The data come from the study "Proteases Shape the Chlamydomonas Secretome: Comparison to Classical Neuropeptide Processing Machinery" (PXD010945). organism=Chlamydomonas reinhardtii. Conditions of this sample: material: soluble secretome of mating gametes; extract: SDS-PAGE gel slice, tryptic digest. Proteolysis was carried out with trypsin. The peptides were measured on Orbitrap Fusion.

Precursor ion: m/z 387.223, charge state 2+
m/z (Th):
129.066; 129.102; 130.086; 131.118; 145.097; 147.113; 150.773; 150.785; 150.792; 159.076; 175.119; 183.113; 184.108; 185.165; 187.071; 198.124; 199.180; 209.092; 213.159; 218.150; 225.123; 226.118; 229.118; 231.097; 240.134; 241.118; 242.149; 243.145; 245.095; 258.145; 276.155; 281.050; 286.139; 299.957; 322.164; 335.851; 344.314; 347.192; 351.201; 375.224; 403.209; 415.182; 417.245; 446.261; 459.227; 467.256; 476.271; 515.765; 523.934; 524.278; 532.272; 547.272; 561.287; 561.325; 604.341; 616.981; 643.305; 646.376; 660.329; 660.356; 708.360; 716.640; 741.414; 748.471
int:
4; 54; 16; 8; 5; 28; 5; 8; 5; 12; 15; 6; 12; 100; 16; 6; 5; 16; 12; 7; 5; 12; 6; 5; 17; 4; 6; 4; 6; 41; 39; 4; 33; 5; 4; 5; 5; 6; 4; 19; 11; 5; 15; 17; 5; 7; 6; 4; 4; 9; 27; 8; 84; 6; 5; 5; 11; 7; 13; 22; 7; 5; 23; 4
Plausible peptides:
  LVDAVEK 99%
Backbone bonds with an ion: 6 of 6 | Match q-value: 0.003 | Source protein: Thioredoxin domain-containing protein (CHLRE_02g094100v5, A8I9L1) | Taxon: Chlamydomonas reinhardtii | Precursor neutral mass: 772.431 Da
Assigned peaks:
a2: 185.165
y5: 561.287
y1-18: 129.102
y2-18: 258.145
y2: 276.155
internal VDA: 286.139
y1: 147.113
y6: 660.356
y3: 375.224
y4: 446.261
internal DA: 187.071
y1-17: 130.086
b2: 213.159
internal DA-28: 159.076
internal VE: 229.118
internal DAVE: 415.182